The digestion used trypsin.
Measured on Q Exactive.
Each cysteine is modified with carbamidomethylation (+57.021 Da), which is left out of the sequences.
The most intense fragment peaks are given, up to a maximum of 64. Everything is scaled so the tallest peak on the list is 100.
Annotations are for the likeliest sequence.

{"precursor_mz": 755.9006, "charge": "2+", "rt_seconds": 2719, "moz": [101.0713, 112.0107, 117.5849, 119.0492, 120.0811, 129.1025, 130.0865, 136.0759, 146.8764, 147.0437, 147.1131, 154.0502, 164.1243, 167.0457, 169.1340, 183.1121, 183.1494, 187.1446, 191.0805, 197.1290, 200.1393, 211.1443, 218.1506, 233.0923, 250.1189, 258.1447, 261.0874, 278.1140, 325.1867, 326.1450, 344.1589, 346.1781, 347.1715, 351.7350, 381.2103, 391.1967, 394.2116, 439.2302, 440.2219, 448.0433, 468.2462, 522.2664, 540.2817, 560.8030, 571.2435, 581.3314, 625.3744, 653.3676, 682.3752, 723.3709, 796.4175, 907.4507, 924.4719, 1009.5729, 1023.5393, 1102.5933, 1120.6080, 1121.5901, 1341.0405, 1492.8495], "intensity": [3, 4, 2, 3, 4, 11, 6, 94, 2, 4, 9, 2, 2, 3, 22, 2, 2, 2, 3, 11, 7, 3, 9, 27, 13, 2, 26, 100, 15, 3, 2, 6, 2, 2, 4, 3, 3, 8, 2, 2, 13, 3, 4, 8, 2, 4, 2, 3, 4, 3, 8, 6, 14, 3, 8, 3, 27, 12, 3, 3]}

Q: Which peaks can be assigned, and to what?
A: 147.1131 y1 +K, 218.1506 y2 +A, 381.2103 y3 +Y, 468.2462 y4 +S, 581.3314 y5 +L, 682.3752 y6 +T, 796.4175 y7 +N, 924.4719 y8 +Q, 1023.5393 y9 +V, 1120.6080 y10 +P, 560.8030 y10++, 278.1140 b2 +YN, 391.1967 b3 +L, 129.1025 y1-H2O, 130.0865 y1-NH3, 200.1393 y2-H2O, 907.4507 y8-NH3, 1102.5933 y10-H2O, 261.0874 b2-NH3, 250.1189 a2, 169.1340 PV-CO internal, 183.1494 LP-CO internal, 197.1290 PV internal, 211.1443 LP internal, 325.1867 NLP internal, 326.1450 QNT-H2O internal, 344.1589 QNT internal, 439.2302 PVQN internal, 101.0713 Q immonium, 136.0759 Y immonium

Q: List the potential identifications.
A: YNLPVQNTLSYAK (prob. 99%)

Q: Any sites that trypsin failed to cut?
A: None.

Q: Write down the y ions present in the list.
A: y1, y2, y3, y4, y5, y6, y7, y8, y9 and y10.